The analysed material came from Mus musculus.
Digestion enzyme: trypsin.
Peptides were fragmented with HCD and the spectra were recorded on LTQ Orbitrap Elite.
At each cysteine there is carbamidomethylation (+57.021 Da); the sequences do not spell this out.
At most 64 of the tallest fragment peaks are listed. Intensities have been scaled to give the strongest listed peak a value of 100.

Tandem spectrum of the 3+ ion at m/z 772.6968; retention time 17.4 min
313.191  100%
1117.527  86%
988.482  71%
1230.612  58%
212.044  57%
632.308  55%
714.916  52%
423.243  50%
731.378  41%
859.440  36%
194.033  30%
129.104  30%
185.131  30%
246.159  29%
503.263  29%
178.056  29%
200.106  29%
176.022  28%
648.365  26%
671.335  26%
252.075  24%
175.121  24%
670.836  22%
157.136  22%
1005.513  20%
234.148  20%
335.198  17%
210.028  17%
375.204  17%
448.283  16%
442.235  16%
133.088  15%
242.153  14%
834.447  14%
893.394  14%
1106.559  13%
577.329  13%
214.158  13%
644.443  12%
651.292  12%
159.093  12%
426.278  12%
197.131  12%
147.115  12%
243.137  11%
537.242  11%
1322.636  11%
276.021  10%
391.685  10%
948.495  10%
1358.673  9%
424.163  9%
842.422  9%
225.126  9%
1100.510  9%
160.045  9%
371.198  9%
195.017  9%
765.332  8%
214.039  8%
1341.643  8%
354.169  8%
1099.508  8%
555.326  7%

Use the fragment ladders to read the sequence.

From precursor m/z 772.6968 and charge 3+, the neutral mass comes to 2315.069 Da.

y ladder from the C-terminus, baseline water + proton = 19.018:
y1 147.115: +128.097 = K
y2 234.148: +87.033 = S
y3 335.198: +101.050 = T
y4 448.283: +113.085 = L/I
y5 577.329: +129.046 = E
y6 648.365: +71.036 = A
y7 834.447: +186.082 = W
y8 948.495: +114.048 = N
y9 1005.513: +57.018 = G
y10 1106.559: +101.046 = T
y12 1322.636: +216.077 = a gap that may be D + T, or E + S (this step gives no order)
Delta (MH+ - last y): 993.44 = unidentified residues

Start at 1.007 (a proton) and follow the b series from the N-terminus:
b? 424.163: +423.156 = unidentified residues
b? 537.242: +113.079 = L/I
b? 651.292: +114.050 = N
b? 765.332: +114.040 = N
b? 893.394: +128.062 = Q

Joining the ladders at b 893.394 and y 1322.636: 101.05 = T

Reading, N- to C-terminus: [423.156]LNNQT[216.077]TGNWAELTSK (unresolved stretches are given as masses). Mass does not tell L from I, so L stands for either.

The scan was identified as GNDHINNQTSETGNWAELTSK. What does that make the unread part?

GNDH weighs 423.150, for the gap of 423.156.
SE weighs 216.075, for the gap of 216.077.
Its calculated mass is 2315.041 Da, and the precursor gives 2315.069.

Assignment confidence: 90%
What each peak is: 988.482: y9-NH3, 129.104: y1-H2O, 503.263: y9^2+, 648.365: y6, 1005.513: y9, 234.148: y2, 335.198: y3, 448.283: y4, 834.447: y7, 893.394: b8, 1106.559: y10, 577.329: y5, 651.292: b6, 159.093: y3-H2O^2+, 147.115: y1, 537.242: b5, 1322.636: y12, 948.495: y8, 424.163: b4, 765.332: b7
Probably co-isolated: IAQLEEQVEQEAR, charge 2, m/z 771.90; its peaks: 175.121: y1, 185.131: b2, 246.159: y2, 313.191: b3, 375.204: y3, 426.278: b4, 632.308: y5, 731.378: y6, 859.440: y7, 1117.527: y9, 1230.612: y10, 1358.673: y11